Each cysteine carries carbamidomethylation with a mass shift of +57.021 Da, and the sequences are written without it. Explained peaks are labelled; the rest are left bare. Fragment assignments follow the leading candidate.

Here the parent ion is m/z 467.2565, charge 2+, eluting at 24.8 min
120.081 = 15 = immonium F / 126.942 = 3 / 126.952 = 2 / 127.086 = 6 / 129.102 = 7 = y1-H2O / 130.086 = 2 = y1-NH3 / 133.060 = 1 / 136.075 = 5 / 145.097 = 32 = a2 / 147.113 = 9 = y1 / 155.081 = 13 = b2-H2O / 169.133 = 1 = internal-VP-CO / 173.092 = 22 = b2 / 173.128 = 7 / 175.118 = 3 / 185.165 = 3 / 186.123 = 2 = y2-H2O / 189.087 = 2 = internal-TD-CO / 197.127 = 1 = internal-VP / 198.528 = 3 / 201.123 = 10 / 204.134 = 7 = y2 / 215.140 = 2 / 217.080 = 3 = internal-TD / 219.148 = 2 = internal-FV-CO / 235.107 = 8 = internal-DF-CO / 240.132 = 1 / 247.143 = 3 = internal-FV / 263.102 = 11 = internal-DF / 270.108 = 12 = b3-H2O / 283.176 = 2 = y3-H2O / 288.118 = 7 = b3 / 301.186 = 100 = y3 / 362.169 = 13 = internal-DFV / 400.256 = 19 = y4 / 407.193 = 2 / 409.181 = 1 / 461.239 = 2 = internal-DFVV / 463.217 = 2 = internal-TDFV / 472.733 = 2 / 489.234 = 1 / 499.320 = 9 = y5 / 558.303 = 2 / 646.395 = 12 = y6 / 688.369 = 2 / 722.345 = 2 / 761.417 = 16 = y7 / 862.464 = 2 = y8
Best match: ATDFVVPGK
P(correct): 99%
Chemical formula: C43H68N10O13
Protein: Isocitrate dehydrogenase [NADP] (IDH1, A0A2B4RQX8)
Species: Stylophora pistillata
Measured neutral mass: 932.498 Da

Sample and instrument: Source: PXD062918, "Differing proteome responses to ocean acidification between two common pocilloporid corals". The sample derives from Stylophora pistillata. Enzymatic digestion was performed using trypsin. The fragmentation method was HCD.